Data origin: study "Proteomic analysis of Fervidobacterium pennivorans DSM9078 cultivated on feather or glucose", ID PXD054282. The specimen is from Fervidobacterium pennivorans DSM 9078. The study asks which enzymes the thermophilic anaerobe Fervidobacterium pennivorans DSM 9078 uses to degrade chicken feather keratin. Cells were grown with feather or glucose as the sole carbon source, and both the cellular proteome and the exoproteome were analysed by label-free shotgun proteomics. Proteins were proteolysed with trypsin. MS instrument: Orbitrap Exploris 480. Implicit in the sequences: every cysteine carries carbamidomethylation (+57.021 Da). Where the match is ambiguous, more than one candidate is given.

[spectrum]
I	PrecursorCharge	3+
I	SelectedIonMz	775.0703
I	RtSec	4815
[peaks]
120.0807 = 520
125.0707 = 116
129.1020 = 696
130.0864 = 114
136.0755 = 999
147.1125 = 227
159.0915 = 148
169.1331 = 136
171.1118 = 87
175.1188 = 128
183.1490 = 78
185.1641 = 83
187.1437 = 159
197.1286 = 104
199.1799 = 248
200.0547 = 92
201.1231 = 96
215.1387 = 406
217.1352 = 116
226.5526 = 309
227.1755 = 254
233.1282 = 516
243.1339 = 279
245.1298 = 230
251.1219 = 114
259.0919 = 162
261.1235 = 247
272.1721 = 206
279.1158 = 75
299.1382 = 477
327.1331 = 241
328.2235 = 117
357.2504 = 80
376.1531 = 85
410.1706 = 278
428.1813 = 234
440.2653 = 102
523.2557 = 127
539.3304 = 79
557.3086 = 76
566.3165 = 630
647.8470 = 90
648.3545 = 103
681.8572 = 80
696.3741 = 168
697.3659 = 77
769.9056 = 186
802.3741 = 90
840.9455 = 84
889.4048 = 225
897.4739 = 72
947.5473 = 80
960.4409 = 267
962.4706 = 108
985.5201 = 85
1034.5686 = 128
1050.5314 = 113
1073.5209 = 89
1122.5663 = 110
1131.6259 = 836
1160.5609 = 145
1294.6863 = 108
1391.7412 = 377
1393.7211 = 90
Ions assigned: F immonium (120.08), y1-H2O (129.10), y1-NH3 (130.09), Y immonium (136.08), y1 (147.11), TL-CO internal (187.14), TL-H2O internal (197.13), LI-CO internal (199.18), TL internal (215.14), IM-CO internal (217.14), LI internal (227.18), PY-CO internal (233.13), IM internal (245.13), MF-CO internal (251.12), PY internal (261.12), MF internal (279.12), a2 (299.14), b2 (327.13), TLI internal (328.22), b3-H2O (410.17), b3 (428.18), y4 (440.27), b4-H2O (523.26), y5 (539.33), y11-H2O 2+ (557.31), y11 2+ (566.32), y12 2+ (647.85), y12 2+ iso1 (648.35), y13 2+ (696.37), y14 2+ (769.91), y9 (947.55), y10 (1034.57), y11 (1131.63), y12 (1294.69), y13 (1391.74)
First choice: YYTLIMFPYPSGTLHVGHVK
Match confidence: 0.99
Competing matches: -
Modifications: none; Calculated mass: 2322.1871 Da; Error: +0.8 ppm; Intensity explained: 72%; Bond coverage: 11 of 19; Protein match: Leucine--tRNA ligase (leuS, H9U9L7); Position in protein: 34-53; Protein's organism: Fervidobacterium pennivorans; Precursor neutral mass: 2322.189 Da; Residues the ladder does not order: L4-M6, G12-H15, G17-V19